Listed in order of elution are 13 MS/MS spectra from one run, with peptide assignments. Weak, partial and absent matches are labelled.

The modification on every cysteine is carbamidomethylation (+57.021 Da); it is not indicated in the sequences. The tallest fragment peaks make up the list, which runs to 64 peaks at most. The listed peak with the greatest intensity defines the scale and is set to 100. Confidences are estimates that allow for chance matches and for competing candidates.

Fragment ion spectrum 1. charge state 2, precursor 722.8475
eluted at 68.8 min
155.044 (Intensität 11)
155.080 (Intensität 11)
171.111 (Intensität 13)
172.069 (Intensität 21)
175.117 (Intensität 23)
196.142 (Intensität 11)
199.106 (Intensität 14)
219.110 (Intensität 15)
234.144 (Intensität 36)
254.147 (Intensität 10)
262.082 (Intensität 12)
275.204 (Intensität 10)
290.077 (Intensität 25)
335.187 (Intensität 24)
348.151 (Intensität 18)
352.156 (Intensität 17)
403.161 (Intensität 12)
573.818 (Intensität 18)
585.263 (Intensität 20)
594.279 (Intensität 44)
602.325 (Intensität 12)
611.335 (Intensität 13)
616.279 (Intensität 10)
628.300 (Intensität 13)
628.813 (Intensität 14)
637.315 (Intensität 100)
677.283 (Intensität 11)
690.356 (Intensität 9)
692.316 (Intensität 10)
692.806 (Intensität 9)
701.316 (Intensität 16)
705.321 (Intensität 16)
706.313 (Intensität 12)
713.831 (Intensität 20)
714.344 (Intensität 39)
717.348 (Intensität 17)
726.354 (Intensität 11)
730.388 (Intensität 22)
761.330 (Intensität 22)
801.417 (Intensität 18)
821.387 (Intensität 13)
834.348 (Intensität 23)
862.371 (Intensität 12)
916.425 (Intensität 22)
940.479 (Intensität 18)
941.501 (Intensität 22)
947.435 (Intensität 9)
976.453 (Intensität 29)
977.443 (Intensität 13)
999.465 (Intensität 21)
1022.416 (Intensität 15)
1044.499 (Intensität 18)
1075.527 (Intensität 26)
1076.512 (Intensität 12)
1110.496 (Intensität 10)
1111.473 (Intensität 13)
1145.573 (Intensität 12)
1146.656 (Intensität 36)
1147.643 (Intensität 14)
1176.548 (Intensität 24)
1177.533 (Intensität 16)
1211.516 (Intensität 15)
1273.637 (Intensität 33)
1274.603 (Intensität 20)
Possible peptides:
  GNPTVEVDLYTSK with a sodium ion in place of a proton (+21.982 Da); the site is not settled | 0.90
Fragment annotation: y11²⁺ 637.315; parent-NH3²⁺ 714.344; y2 234.144; y11 1273.637; y8 976.453; y9 1075.527; y10 1176.548; y3 335.187; b8 834.348; b2 172.069; parent-H2O²⁺ 713.831; b4-H2O 352.156; b7-H2O 701.316; y11-NH3²⁺ 628.813; y11-H2O²⁺ 628.300; y5 611.335; b2-NH3 155.044; y6 726.354; b10 1110.496; b9 947.435

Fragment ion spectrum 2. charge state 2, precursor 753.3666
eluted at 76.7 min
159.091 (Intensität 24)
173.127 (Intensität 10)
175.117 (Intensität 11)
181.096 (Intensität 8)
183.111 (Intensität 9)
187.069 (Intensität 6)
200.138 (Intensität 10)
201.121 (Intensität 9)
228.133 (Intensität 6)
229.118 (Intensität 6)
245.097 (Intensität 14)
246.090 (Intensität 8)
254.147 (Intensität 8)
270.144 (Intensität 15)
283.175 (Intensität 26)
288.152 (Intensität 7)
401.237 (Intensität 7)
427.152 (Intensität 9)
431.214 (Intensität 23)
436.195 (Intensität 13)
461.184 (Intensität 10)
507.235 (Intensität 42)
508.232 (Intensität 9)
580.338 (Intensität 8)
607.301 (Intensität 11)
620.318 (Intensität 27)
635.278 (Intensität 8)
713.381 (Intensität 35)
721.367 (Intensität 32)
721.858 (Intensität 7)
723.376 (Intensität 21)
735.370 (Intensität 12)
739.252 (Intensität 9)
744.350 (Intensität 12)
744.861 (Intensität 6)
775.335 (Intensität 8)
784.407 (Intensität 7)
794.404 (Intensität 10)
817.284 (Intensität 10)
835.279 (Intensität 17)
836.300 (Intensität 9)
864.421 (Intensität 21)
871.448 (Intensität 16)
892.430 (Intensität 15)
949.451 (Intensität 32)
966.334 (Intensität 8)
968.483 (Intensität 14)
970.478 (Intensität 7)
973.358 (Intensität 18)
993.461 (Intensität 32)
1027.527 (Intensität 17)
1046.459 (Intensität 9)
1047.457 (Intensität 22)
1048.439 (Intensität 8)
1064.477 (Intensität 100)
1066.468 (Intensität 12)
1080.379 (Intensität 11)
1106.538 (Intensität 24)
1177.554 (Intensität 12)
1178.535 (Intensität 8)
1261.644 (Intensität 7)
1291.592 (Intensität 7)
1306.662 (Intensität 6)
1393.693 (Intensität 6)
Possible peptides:
  M[+15.9949]PSFGVSAPGKPTVD | 0.90
Fragment annotation: y7 713.381; parent-CH4SO²⁺ 721.367; y4 431.214; y11 1027.527; y9 871.448; b2 245.097; parent-H2O²⁺ 744.350; b4-H2O 461.184; b6 635.278; b8-H2O 775.335; b2-CH4SO 181.096; y8 784.407; y13 1261.644; parent-NH3²⁺ 744.861

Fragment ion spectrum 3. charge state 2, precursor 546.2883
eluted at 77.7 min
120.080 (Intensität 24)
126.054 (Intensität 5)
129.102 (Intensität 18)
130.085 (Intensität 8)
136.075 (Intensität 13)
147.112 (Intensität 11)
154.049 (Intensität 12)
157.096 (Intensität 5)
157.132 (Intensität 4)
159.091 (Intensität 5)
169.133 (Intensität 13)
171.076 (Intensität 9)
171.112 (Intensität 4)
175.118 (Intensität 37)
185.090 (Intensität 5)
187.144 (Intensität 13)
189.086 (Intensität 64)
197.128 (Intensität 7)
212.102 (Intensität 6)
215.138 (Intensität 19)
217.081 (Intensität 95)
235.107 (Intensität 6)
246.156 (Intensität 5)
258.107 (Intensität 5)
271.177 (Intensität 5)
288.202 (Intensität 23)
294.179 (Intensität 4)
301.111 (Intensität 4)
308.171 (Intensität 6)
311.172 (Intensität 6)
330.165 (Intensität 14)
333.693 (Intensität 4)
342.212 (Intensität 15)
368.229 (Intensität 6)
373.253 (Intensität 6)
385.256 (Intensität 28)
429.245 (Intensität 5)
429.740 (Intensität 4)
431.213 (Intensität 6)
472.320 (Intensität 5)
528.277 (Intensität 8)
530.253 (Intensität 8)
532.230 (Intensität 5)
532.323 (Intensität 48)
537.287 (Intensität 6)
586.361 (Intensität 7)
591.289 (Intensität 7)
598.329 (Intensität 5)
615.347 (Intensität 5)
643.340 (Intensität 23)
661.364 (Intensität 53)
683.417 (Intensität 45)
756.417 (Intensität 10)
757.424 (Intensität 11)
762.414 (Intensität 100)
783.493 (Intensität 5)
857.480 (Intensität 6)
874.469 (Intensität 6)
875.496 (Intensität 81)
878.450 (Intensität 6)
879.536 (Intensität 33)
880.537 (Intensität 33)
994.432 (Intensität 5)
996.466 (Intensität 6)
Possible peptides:
  SELTEFPLR | 0.99
Fragment annotation: y6 762.414; b2 217.081; y7 875.496; a2 189.086; y5 661.364; y4 532.323; y1 175.118; y3 385.256; Imm-F 120.080; y2 288.202; internal LT 215.138; b3 330.165; internal LT-CO 187.144; internal LT-H2O 197.128; y7-H2O 857.480; b4 431.213; parent-H2O²⁺ 537.287; y3-NH3 368.229; y2-NH3 271.177; y7-H2O²⁺ 429.245; y7-NH3²⁺ 429.740

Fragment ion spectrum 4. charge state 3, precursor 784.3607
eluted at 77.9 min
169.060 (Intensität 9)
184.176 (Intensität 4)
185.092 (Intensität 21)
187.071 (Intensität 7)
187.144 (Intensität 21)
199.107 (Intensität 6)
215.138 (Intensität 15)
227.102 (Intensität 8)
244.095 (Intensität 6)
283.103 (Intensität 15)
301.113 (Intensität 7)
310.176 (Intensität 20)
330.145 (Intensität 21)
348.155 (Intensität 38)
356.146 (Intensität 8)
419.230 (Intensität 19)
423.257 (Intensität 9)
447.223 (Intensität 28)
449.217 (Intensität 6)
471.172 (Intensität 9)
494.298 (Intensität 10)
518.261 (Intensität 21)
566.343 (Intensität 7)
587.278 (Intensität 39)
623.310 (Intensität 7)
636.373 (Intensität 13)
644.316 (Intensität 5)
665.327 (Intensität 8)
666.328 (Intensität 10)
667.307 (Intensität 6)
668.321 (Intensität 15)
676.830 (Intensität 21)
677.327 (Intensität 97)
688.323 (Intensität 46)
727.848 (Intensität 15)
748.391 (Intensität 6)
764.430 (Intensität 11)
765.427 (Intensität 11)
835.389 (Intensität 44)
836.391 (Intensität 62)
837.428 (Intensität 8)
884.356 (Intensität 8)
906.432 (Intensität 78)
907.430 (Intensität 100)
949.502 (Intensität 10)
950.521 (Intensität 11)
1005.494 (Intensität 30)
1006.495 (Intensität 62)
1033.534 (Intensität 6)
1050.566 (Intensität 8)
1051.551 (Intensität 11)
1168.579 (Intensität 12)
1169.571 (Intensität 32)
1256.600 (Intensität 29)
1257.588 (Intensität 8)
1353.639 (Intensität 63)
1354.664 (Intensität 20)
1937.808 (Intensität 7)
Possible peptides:
  EGNPEEDLTADQTNAQAAALYK at M+2 | 0.50
  EGNPEEDLTADQ[+0.9840]TNAQAAALYK at M+1 | 0.25
  EGNPEEDLTADQTN[+0.9840]AQAAALYK at M+1 | 0.10
The extra dalton could be deamidation or an isotope peak.
Fragment annotation under the best match: y2 310.176; b3-H2O 283.103; y6 636.373; y7 13C 765.427; y7 764.430; y4 494.298; y9 949.502; b2-H2O 169.060; y3 423.257; y10 1050.566; b8 884.356; b3 301.113; b2 187.071; y10-NH3 1033.534

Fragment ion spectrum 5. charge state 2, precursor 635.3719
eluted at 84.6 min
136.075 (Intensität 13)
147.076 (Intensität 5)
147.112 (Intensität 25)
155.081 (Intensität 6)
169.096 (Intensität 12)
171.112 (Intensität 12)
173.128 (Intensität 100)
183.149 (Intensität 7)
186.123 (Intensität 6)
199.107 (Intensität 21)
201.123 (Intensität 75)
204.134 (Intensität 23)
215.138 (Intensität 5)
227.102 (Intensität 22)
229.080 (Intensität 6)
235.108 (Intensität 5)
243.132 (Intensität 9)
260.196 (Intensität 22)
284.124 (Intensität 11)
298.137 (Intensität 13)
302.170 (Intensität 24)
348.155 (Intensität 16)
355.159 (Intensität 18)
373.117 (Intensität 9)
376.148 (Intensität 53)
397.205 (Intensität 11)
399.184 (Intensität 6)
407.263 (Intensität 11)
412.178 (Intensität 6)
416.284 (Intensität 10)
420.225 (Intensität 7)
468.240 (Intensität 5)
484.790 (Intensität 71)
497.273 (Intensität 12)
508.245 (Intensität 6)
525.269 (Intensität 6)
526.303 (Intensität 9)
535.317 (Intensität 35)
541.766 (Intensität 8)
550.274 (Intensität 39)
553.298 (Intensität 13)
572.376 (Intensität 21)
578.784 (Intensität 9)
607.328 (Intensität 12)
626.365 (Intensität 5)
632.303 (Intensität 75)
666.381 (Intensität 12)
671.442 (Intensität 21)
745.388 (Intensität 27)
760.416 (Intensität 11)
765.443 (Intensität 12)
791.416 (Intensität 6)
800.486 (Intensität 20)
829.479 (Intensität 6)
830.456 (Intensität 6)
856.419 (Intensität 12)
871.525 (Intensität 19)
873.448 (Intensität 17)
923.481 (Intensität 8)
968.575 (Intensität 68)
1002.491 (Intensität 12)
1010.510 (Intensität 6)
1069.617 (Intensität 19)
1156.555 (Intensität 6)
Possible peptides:
  SITPAEVGVLVGK | 0.99
Fragment annotation: a2 173.128; b2 201.123; y10²⁺ 484.790; y10 968.575; y11²⁺ 535.317; y1 147.112; b3 302.170; y2 204.134; internal TP 199.107; y6 572.376; y7 671.442; y8 800.486; y11 1069.617; y9 871.525; internal PAEVGV 553.298; internal PAE 298.137; internal TP-CO 171.112; internal PA 169.096; internal PAEV 397.205; y4 416.284; y11-H2O²⁺ 526.303; y2-H2O 186.123; internal TPAE 399.184; parent-H2O²⁺ 626.365; internal IT 215.138

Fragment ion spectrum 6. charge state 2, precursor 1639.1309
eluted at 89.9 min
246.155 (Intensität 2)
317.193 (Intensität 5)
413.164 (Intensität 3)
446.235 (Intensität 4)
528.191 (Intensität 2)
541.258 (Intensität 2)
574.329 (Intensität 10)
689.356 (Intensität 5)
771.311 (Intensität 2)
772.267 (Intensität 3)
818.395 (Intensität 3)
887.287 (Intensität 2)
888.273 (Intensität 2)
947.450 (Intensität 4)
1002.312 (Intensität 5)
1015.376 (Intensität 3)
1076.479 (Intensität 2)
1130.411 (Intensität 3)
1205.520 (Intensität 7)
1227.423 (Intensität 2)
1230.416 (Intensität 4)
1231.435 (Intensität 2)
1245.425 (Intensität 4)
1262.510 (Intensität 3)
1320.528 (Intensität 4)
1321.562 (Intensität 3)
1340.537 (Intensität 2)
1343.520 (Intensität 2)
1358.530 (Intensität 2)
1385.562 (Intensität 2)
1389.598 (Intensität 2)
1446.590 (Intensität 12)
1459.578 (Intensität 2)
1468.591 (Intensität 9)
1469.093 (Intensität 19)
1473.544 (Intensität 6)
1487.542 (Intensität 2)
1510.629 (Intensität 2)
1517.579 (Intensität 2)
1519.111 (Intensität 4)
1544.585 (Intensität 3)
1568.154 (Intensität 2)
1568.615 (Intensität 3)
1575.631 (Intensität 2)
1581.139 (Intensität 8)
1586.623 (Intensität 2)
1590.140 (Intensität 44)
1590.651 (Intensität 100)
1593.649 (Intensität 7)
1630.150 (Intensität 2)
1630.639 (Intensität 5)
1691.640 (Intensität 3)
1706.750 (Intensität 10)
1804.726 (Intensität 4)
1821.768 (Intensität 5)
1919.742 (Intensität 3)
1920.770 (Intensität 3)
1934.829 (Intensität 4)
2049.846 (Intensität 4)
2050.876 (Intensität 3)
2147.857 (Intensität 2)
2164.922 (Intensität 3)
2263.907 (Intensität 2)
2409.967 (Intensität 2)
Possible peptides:
  AATPAEDDEDDDIDLFGS[+79.9663]DEEEEDKEAAR | 0.95
Fragment annotation: parent-H3PO4²⁺ 13C 1590.651; parent-H3PO4²⁺ 1590.140; y26-H3PO4²⁺ 13C 1469.093; y13-H3PO4 1446.590; y5 574.329; y15-H3PO4 1706.750; y26-H3PO4²⁺ 1468.591; y10 1205.520; y14-H3PO4 1593.649; b14 1473.544; y6 689.356; y16-H3PO4 1821.768; parent-NH3²⁺ 1630.639; y3 317.193; y17-H3PO4 1934.829; b12 1245.425; y8 947.450; y4 446.235; y15 1804.726; y27-H3PO4²⁺ 1519.111; y14 1691.640; b11 1130.411; y7 818.395; b15-H2O 1568.615; y19-H3PO4 2164.922; y22-H3PO4²⁺ 1262.510; internal PAED 413.164; y13 1544.585; b10 1015.376; y16 1919.742; internal PAEDD 528.191; y9 1076.479; y2 246.155; b13 1358.530; y18 2147.857; y26²⁺ 1517.579; b15 1586.623; b8 771.311; b12-H2O 1227.423; y12 1487.542; parent-H2O²⁺ 1630.150; b6 541.258

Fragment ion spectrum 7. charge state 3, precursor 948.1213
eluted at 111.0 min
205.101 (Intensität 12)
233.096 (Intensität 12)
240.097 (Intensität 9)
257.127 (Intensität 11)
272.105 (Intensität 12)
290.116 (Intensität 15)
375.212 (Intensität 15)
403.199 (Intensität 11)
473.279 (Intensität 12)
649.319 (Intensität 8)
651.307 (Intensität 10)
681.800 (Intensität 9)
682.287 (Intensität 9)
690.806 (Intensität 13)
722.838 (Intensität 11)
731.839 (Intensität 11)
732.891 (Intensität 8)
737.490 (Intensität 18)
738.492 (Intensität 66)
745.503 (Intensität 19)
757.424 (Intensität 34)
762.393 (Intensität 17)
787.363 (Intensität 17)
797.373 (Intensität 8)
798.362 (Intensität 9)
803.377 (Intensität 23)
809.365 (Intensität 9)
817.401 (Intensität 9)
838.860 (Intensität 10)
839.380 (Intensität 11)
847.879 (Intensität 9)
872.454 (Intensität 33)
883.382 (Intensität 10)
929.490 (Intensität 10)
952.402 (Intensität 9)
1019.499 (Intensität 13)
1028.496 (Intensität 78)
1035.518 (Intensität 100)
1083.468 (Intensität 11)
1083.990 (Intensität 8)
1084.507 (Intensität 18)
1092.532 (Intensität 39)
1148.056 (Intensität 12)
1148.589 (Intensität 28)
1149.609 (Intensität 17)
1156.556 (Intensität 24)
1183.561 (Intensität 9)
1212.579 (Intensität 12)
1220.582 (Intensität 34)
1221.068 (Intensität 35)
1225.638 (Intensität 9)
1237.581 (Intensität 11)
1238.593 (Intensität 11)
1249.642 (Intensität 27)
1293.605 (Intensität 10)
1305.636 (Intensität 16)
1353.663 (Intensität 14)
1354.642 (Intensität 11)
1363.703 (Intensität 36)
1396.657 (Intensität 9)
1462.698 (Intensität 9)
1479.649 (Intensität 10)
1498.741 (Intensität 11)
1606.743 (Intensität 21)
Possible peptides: none found

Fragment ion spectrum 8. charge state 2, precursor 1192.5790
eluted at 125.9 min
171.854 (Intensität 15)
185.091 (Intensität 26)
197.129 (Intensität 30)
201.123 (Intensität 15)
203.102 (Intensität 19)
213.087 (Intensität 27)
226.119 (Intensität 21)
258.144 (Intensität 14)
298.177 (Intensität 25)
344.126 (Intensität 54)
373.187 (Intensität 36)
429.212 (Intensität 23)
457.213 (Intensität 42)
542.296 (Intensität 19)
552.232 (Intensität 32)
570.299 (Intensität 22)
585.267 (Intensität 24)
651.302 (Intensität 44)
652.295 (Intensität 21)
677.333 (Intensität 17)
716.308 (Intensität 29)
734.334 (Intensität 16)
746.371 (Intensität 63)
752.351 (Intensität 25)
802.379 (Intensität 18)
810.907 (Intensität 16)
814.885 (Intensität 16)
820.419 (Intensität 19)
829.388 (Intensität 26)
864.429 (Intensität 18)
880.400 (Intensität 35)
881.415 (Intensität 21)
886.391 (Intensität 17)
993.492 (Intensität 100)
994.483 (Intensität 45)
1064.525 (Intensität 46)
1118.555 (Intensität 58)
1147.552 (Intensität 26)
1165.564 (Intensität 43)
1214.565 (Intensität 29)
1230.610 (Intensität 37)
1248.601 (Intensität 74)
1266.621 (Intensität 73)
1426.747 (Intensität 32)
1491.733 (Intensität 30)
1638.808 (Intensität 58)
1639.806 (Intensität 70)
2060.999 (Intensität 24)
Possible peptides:
  GHNGWVTQIATTPQFPDMILSA | 0.90
Fragment annotation: b9 993.492; b12-H2O 1248.601; b12 1266.621; b15 13C 1639.806; y7 746.371; y10 1118.555; b15 1638.808; internal PDM 344.126; b10 1064.525; b6 651.302; b11 1165.564; internal PDMI 457.213; internal PQF 373.187; b8 880.400; b5 552.232; b14 1491.733; internal PQFPDM 716.308; internal PD 213.087; b11-H2O 1147.552; internal PD-CO 185.091; b7 752.351; internal PQFPD 585.267; internal PDMIL 570.299; internal PQ 226.119; internal TT 203.102; b7-H2O 734.334; b15-H2O²⁺ 810.907; internal VT 201.123

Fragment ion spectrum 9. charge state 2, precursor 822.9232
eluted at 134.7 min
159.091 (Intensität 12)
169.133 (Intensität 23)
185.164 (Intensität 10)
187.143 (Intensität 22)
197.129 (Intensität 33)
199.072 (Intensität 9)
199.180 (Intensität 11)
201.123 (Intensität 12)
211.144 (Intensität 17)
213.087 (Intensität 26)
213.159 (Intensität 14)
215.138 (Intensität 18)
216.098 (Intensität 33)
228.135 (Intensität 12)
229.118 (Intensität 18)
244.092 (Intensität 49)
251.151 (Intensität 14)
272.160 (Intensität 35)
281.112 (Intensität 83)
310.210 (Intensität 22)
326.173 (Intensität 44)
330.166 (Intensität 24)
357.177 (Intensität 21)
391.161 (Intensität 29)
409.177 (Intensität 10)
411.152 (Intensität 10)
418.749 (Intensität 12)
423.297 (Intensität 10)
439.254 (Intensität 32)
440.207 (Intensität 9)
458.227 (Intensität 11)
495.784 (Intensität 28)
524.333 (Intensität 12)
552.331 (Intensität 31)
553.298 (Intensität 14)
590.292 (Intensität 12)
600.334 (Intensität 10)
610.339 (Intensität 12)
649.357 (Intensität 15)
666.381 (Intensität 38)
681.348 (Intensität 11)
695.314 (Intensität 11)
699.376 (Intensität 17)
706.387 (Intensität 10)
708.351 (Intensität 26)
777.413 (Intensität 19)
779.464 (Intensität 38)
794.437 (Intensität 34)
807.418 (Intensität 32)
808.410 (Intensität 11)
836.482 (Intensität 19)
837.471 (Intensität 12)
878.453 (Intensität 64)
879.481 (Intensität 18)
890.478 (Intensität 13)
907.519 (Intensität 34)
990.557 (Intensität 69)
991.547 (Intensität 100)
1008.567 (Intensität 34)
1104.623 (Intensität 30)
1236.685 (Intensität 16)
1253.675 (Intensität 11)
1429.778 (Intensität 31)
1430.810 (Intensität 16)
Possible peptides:
  IPVIENLGATLDQFD | 0.99
Fragment annotation: b10-NH3 991.547; y2 281.112; b10-H2O 990.557; b6 666.381; b7 779.464; b10 1008.567; b9 907.519; internal PVIE 439.254; b5 552.331; b11-NH3 1104.623; y3-H2O 391.161; internal TLD 330.166; b3 310.210; internal IEN 357.177; b8 836.482; b2 211.144; b12 1236.685; b6-NH3 649.357; internal PVIEN 553.298; b4 423.297; y3 409.177

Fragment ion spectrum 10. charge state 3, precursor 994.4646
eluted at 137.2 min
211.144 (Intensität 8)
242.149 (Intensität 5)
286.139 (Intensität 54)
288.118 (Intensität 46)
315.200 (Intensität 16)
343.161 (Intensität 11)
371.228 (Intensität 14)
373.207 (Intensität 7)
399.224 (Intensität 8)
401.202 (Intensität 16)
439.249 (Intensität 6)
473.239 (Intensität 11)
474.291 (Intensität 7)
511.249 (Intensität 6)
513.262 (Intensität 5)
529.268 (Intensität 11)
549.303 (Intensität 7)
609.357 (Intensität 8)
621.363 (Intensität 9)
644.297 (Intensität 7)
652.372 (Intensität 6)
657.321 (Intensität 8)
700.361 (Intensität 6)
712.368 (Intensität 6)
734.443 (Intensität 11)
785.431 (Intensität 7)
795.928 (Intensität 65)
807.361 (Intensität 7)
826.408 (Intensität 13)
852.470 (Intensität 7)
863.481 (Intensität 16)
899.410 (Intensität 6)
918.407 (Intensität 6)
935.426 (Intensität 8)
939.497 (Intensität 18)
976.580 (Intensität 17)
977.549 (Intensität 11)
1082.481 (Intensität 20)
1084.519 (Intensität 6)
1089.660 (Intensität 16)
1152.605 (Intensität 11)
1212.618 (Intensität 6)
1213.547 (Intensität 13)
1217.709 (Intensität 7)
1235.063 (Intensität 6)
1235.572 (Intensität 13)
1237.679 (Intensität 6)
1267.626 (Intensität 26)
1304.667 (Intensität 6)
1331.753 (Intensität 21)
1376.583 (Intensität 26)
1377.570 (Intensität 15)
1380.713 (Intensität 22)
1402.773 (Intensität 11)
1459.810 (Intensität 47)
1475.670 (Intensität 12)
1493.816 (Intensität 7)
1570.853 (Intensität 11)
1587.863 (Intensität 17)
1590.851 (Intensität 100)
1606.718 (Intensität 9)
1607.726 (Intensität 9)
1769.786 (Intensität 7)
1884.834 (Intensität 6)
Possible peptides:
  VAINDPFIDLNYMVYMFQYDSTHGK | 0.90
Fragment annotation: y11 1376.583; y9 1082.481; y20²⁺ 13C 1235.572; y10 1213.547; y12 1475.670; y5 529.268; y13 13C 1607.726; y13 1606.718; y8 935.426; y7 807.361; y14 1769.786; y6 644.297; b8-H2O 852.470; b11 1212.618; y20²⁺ 1235.063; y8-NH3 918.407; b5 513.262

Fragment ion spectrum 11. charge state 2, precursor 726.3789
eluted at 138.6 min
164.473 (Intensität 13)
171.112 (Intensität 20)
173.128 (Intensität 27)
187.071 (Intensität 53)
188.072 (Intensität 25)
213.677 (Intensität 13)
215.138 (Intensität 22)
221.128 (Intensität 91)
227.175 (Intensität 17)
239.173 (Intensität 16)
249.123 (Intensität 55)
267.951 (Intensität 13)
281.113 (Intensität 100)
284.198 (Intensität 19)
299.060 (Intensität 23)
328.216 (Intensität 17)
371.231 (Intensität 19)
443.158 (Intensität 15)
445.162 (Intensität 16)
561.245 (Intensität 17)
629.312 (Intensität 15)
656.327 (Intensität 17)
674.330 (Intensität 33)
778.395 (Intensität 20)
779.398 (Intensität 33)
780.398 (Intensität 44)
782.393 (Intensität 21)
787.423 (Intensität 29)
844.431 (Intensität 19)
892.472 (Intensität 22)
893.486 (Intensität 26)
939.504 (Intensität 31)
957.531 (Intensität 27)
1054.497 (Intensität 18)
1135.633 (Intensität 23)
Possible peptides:
  GILSGTSDLLLTFD | 0.80
Fragment annotation: y2 281.113; b10-H2O 939.504; b10 957.531; b2 171.112; b4 371.231; b9 844.431; b3 284.198

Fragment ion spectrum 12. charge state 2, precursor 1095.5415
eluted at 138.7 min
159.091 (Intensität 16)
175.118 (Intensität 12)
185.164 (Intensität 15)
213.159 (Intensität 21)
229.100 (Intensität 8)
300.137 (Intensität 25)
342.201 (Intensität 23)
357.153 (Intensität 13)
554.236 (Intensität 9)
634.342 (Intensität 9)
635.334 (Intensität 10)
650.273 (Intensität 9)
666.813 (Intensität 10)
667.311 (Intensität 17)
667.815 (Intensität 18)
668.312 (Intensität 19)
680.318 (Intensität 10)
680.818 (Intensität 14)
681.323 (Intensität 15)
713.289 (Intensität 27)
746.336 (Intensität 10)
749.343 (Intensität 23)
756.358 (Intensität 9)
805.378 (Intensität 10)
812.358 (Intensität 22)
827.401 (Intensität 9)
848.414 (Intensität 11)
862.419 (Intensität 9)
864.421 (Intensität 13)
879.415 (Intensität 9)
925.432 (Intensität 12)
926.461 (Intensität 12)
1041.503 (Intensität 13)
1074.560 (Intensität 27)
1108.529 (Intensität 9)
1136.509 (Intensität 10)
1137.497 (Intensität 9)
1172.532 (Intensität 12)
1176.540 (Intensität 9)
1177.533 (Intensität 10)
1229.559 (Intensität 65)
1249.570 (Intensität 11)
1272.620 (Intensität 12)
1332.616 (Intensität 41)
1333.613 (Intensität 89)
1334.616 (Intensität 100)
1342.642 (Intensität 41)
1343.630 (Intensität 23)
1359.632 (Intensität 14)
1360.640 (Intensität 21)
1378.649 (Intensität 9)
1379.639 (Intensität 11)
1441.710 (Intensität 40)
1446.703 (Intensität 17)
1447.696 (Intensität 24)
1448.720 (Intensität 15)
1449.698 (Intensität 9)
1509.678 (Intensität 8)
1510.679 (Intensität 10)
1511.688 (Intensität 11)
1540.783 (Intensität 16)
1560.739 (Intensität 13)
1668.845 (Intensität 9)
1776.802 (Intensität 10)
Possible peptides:
  AGYTEQVVIGM[+15.9949]VVAASEFFR | 0.40
Fragment annotation: b7 749.343; y5-NH3 668.312; y5-H2O 667.311; y14 1540.783; y8 926.461; y1 175.118; b8 848.414; y7 827.401; y15 1668.845; b6 650.273; y6 756.358

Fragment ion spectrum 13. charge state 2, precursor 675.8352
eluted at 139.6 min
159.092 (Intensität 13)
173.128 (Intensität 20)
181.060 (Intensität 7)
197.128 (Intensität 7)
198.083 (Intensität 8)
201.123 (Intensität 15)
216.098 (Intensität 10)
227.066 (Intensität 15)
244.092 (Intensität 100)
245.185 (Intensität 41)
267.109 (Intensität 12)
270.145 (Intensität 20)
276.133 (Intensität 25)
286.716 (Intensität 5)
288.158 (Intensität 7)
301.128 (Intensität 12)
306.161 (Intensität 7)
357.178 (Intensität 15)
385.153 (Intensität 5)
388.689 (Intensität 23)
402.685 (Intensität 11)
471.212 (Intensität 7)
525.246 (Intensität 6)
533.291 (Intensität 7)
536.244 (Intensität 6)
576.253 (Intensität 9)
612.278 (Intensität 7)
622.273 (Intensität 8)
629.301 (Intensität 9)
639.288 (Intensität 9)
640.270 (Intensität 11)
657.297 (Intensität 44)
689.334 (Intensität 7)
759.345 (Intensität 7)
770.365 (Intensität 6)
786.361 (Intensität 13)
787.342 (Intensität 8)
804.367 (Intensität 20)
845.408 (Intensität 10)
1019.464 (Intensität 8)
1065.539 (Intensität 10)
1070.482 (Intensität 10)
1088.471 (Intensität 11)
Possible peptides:
  DQLGGWFQSSLL | 0.99
Fragment annotation: b2 244.092; b6 657.297; y2 245.185; internal FQ 276.133; b7 804.367; internal SL-CO 173.128; b3 357.178; b2-NH3 227.066; internal SL 201.123; b7-H2O 786.361; Imm-W 159.092; internal GGW 301.128; b10-H2O 1088.471; b6-NH3 640.270; a2 216.098; a6 629.301; b6-H2O 639.288; b9 1019.464; b7-NH3 787.342; b5 471.212

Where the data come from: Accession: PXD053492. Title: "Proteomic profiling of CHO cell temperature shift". The sample originates from Cricetulus griseus. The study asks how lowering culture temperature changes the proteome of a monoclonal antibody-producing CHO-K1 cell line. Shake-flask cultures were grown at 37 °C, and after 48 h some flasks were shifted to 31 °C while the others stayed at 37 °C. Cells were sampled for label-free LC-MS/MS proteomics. Digestion: trypsin. Acquisition details: instrument Orbitrap Eclipse, fragmentation HCD.